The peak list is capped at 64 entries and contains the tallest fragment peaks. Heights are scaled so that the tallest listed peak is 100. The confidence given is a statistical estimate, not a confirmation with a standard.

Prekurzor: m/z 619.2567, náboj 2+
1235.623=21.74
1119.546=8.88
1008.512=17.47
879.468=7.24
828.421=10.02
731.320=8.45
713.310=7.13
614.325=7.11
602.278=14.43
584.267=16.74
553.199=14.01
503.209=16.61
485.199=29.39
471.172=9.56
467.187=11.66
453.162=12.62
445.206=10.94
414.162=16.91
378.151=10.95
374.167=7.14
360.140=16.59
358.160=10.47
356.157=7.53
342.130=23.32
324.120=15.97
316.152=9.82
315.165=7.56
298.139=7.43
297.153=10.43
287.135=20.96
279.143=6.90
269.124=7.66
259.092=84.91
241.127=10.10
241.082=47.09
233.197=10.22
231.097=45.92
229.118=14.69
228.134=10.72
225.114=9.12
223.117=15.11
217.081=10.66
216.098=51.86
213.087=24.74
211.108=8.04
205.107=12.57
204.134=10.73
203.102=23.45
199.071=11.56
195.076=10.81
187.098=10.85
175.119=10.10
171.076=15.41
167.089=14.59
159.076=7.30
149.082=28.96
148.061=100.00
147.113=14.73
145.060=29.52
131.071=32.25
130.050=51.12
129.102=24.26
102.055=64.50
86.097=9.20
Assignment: SGAASEVEETEE, probability 0.99
Formula: C48H76N12O26; Calculated monoisotopic mass: 1236.4994 Da; Precursor error: -0.4 ppm; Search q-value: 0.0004; Residues the ladder does not order: S1-G2, T10-E11
Peaks accounted for:
148.061  y1
259.092  y2-H2O
102.055  imm(E)
216.098  b3
130.050  y1-H2O
145.060  b2
485.199  b6-H2O
287.135  b4
584.267  b7-H2O
503.209  b6
360.140  y3-H2O
602.278  b7
378.151  y3
358.160  int(EVE)
316.152  int(SEV)
731.320  b8
269.124  b4-H2O
356.157  b5-H2O
298.139  int(SEV-H2O)
374.167  b5
713.310  b8-H2O

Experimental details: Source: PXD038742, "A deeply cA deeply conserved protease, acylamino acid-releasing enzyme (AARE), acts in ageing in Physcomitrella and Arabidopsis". Conditions of this sample: organism: Physcomitrella patens. Digested with trypsin. Mass spectrometer: Q Exactive.